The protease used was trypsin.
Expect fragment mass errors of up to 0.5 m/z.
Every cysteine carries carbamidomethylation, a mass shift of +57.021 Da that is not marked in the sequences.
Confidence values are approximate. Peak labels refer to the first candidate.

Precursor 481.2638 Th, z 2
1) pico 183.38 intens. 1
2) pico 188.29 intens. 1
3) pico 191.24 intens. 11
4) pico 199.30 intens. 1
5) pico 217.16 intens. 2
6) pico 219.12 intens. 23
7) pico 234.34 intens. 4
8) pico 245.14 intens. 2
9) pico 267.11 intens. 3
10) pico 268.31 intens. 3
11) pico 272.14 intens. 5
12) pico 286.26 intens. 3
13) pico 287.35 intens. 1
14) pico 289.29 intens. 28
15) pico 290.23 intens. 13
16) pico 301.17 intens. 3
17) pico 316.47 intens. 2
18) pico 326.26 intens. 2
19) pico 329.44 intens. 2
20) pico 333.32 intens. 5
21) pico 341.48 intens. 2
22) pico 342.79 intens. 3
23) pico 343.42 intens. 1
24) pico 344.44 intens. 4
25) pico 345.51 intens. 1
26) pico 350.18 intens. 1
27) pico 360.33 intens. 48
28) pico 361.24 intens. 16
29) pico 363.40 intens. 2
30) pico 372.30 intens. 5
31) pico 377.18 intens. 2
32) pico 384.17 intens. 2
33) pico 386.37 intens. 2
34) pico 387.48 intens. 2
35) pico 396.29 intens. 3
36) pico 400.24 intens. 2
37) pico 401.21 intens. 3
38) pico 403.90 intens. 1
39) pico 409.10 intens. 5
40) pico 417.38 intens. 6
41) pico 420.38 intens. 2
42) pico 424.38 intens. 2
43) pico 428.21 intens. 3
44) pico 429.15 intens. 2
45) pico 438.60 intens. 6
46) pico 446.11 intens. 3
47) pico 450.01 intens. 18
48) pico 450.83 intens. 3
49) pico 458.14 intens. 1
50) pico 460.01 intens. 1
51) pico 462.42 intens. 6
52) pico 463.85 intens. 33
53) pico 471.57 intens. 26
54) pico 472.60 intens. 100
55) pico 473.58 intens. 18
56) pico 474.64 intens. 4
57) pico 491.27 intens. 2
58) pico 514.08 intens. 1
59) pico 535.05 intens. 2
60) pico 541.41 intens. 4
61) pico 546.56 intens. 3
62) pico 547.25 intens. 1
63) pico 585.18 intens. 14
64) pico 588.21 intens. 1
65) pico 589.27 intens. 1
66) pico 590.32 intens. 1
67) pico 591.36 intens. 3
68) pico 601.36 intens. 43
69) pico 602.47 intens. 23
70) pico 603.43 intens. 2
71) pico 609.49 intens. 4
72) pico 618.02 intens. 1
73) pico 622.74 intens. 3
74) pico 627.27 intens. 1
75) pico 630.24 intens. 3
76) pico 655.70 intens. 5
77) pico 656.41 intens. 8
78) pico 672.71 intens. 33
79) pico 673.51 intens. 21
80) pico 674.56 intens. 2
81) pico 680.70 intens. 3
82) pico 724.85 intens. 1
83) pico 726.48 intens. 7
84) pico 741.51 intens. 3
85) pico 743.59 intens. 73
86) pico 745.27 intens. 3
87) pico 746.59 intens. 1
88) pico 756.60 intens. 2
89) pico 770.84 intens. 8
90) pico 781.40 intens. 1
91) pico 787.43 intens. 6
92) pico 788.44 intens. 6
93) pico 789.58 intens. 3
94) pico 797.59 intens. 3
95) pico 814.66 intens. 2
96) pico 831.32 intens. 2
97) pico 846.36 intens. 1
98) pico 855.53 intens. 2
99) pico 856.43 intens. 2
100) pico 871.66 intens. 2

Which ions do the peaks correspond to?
{"289.29": "y2", "360.33": "y3", "601.36": "y5", "672.71": "y6", "743.59": "y7", "219.12": "b2", "787.43": "b8", "726.48": "y7-NH3", "656.41": "b7-NH3", "191.24": "a2", "472.60": "precursor-H2O(2+)"}

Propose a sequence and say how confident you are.
AFAAQLANR [high]

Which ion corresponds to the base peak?
The peak at m/z 472.60 is assigned to precursor-H2O(2+), which represents the whole peptide after loss of water.

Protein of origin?
Glycoside hydrolase family 88 protein (M408DRAFT_328298, A0A0C2WVR4), residues 228 to 236.

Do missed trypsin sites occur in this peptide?
Missed sites: 0.